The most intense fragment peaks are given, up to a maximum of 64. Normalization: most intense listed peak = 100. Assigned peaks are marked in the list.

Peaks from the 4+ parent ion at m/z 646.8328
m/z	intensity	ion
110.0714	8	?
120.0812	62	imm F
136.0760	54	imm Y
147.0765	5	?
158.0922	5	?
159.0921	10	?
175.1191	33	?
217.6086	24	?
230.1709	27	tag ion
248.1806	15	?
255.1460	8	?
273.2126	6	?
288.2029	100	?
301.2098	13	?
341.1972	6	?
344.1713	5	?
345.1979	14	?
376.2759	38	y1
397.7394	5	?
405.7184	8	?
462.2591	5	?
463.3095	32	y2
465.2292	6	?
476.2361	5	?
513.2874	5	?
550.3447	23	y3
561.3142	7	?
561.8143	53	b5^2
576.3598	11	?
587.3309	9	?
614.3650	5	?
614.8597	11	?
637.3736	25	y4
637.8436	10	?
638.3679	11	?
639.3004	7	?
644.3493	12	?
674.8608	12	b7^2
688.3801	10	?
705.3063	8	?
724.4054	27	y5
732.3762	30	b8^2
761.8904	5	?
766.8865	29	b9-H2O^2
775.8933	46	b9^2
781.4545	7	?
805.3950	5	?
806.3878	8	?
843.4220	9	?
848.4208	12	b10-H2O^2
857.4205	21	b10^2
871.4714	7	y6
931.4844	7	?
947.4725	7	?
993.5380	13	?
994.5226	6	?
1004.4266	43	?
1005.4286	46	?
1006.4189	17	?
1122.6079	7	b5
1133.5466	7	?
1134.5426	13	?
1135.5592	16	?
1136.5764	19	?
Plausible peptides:
#1 (tmt)-K(tmt)YQEDPEDSYFSSSSK(tmt) - 99%
Elemental formula: C106[13C]12H177N22[15N]3O39 | Theoretical neutral mass: 2583.2949 Da | Error: +2.8 ppm | Intensity explained: 45% | Bond coverage: 10 of 15 | Observed mass: 2583.302 Da | Order not shown by the fragments: K1-D5, P6-E7

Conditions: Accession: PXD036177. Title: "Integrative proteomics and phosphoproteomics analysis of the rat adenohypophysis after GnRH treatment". The sample material stems from Rattus norvegicus. Sample details: material: adenohypophysis; multiplexed conditions: negative control and GnRH (gonadorelin) treated. The digesting enzyme was trypsin. The peptide ions were fragmented by HCD; the mass spectrometer was Q Exactive HF.